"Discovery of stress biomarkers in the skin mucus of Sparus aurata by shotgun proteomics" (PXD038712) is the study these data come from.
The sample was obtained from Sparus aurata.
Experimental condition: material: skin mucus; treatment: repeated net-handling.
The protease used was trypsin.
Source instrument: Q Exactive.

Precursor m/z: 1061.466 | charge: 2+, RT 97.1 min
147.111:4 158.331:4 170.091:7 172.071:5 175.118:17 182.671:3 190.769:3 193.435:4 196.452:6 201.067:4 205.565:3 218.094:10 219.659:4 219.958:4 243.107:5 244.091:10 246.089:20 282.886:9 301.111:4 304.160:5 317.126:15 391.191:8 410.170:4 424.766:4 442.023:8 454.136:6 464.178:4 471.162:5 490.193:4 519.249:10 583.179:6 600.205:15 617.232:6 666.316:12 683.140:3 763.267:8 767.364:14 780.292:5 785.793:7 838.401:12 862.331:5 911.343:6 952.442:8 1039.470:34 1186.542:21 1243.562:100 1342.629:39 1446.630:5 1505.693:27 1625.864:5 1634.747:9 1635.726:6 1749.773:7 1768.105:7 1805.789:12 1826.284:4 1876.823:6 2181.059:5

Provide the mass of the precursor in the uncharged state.
2120.917 Da, where the mass equals 2 times (m/z − 1.00728).

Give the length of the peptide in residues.
Its length is 19 residues.

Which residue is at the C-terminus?
That is arginine (R).

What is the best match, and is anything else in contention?
NMAGNEYVGFSNATFQSER, near certain, 99%

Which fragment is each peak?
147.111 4 unknown
158.331 4 unknown
170.091 7 unknown
172.071 5 int(GN)
175.118 17 y1
182.671 3 unknown
190.769 3 unknown
193.435 4 unknown
196.452 6 unknown
201.067 4 unknown
205.565 3 unknown
218.094 10 a2
219.659 4 unknown
219.958 4 unknown
243.107 5 int(AGN)
244.091 10 int(NE)
246.089 20 b2
282.886 9 unknown
301.111 4 int(GNE)
304.160 5 y2
317.126 15 b3
391.191 8 y3
410.170 4 unknown
424.766 4 unknown
442.023 8 unknown
454.136 6 unknown
464.178 4 int(GNEY)
471.162 5 b5-NH3
490.193 4 unknown
519.249 10 y4
583.179 6 unknown
600.205 15 b6-NH3
617.232 6 b6
666.316 12 y5
683.140 3 unknown
763.267 8 b7-NH3
767.364 14 y6
780.292 5 b7
785.793 7 unknown
838.401 12 y7
862.331 5 b8-NH3
911.343 6 unknown
952.442 8 y8
1039.470 34 y9
1186.542 21 y10
1243.562 100 y11
1342.629 39 y12
1446.630 5 unknown
1505.693 27 y13
1625.864 5 unknown
1634.747 9 y14
1635.726 6 unknown
1749.773 7 unknown
1768.105 7 unknown
1805.789 12 y16
1826.284 4 unknown
1876.823 6 y17
2181.059 5 unknown

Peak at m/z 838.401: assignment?
m/z 838.401 is assigned as y7, that is, the last 7 residues (ATFQSER), charge 1+.